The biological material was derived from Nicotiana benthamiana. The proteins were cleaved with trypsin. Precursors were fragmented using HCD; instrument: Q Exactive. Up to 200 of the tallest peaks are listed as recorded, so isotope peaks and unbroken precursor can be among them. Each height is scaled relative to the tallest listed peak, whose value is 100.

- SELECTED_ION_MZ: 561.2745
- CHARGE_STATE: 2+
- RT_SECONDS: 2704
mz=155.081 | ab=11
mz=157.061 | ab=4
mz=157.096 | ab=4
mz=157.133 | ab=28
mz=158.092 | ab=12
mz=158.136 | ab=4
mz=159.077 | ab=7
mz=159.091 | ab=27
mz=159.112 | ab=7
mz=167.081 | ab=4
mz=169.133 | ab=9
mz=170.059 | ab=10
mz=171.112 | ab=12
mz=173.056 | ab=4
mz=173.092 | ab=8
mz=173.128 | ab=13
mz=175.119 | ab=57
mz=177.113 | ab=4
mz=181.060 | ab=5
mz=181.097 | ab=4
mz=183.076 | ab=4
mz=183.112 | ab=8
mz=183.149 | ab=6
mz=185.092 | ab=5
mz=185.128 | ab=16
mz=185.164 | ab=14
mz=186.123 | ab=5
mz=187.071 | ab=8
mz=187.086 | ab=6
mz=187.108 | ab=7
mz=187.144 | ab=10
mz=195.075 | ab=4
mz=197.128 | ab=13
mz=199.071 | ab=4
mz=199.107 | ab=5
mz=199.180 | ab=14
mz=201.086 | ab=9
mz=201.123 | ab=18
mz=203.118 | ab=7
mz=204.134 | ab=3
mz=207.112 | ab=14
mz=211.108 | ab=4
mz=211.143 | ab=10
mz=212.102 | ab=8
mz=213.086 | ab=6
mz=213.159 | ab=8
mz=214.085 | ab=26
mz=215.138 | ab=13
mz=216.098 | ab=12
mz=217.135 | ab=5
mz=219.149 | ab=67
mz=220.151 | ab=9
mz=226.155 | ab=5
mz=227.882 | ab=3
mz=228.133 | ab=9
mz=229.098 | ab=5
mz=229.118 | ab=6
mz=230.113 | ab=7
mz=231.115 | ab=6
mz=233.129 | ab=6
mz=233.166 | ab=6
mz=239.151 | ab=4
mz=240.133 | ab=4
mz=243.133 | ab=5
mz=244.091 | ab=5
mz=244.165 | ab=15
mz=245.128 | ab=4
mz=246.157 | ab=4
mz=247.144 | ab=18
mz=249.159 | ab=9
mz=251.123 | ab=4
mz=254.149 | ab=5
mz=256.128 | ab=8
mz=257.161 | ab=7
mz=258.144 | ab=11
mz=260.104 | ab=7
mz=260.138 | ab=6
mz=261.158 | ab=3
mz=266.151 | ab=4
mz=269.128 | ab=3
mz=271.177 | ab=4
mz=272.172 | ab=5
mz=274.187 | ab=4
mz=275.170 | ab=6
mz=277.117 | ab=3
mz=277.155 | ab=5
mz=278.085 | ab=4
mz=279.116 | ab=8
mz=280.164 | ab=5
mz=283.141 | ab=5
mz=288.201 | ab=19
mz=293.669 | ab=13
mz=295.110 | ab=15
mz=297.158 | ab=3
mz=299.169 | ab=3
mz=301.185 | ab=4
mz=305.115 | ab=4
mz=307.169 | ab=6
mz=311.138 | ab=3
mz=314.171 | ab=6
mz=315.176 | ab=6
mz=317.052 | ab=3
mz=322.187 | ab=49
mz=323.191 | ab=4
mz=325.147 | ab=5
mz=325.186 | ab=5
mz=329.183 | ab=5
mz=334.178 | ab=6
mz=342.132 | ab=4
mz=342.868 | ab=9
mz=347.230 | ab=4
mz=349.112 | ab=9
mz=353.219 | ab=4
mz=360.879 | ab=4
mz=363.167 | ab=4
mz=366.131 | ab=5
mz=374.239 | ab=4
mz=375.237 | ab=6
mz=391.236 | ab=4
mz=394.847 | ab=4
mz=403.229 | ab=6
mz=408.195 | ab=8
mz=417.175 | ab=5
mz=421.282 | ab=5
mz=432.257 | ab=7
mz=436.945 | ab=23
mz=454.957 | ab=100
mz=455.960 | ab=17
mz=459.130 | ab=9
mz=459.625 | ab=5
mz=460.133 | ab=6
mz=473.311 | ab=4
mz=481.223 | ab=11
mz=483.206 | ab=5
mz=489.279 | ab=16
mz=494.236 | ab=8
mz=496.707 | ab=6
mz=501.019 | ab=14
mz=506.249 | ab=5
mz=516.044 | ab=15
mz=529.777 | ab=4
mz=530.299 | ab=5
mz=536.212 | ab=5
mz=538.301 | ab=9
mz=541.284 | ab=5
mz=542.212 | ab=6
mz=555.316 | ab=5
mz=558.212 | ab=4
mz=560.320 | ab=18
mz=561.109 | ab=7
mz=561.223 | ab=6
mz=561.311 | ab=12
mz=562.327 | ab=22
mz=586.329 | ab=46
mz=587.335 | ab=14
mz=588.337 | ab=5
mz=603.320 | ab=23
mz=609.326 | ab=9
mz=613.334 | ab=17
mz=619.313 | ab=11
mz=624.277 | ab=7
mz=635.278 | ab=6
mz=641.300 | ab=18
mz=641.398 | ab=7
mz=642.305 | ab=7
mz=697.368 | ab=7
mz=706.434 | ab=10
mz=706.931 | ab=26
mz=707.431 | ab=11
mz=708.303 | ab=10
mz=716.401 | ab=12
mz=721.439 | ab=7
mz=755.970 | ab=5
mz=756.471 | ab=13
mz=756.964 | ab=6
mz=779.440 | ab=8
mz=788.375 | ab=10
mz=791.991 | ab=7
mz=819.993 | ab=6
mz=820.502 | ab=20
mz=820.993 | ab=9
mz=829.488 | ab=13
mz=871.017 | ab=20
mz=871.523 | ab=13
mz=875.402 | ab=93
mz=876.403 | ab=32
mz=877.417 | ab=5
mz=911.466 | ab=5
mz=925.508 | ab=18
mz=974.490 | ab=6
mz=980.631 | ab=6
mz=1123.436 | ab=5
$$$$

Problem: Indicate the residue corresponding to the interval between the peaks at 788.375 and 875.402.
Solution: Subtraction gives 87.027, which matches the residue mass of serine (S) (87.032).

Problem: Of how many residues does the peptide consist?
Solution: The peptide has 9 residues.

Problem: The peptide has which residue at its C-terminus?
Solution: R, that is, arginine.

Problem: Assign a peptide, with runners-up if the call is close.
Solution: FVSFFGDFR, probability 99%

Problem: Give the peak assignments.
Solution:
158.09,y1-NH3
175.12,y1
219.15,a2
220.15,a2 M+1
247.14,b2
322.19,y2
323.19,y2 M+1
334.18,b3
494.24,y4
624.28,y5-NH3
641.30,y5
642.31,y5 M+1
788.38,y6
875.40,y7
876.40,y7 M+1
974.49,y8

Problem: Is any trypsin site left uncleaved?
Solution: Count: 0.

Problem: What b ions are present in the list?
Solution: b2 and b3.

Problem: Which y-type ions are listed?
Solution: y1, y2, y4, y5, y6, y7 and y8.

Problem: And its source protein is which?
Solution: Pectinesterase (LOC104234769, A0A1U7XAM0, Nicotiana sylvestris), residues 67 to 75; the same sequence is also encoded elsewhere (other genes: 2).